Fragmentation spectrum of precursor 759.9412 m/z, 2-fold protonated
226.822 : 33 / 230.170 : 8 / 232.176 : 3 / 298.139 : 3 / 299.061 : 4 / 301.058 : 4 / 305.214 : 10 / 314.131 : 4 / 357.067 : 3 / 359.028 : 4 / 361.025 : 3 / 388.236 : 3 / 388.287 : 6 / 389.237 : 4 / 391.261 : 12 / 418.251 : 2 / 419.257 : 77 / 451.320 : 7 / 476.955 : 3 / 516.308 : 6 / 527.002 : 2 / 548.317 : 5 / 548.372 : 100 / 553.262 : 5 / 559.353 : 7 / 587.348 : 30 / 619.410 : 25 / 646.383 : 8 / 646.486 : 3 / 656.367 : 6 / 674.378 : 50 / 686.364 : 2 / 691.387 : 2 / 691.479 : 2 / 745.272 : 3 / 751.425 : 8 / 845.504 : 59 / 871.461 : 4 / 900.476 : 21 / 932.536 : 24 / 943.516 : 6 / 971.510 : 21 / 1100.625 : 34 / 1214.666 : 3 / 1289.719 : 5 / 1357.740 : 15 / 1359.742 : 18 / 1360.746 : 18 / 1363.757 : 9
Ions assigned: 451.320 (y_1 +K[TMTpro]); 548.372 (y_2 +P); 619.410 (y_3 +A); 845.504 (y_5 +PE); 932.536 (y_6 +S); 1100.625 (y_8 +PA); 419.257 (b_1 +[TMTpro]-N); 516.308 (b_2 +P); 587.348 (b_3 +A); 674.378 (b_4 +S); 900.476 (b_6 +PE); 971.510 (b_7 +A); 656.367 (b_4-H2O); 391.261 (a_1); 559.353 (a_3); 646.383 (a_4); 943.516 (a_7); 751.425 (parent-NH3++); 298.139 (int PEA); 553.262 (int PASPEA); 305.214 (tag ion)
Best hit: [TMTpro]-NPASPEAPK[TMTpro] (0.99)
Modifications: a TMTpro tag on the N-terminus and a TMTpro tag on K9
Formula: C55[13C]14H113N13[15N]4O20
Theoretical neutral mass: 1517.8699 Da
Mass error: -1.3 ppm
Source protein: FecR protein domain-containing protein (Bd2405, Q6MKI5)
Position in protein: 436-444
Species: Bdellovibrio bacteriovorus
Residues the ladder does not order: P5-E6

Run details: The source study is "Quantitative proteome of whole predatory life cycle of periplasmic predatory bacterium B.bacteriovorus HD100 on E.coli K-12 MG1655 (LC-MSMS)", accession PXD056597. Species: Bdellovibrio bacteriovorus HD100. Conditions of this sample: strain: HD100 and K-12 MG1655; material: cell pellet; genotype: wild type; medium: Ca/HEPES buffer. Protease: trypsin. Instrument for these spectra: Orbitrap Fusion Lumos.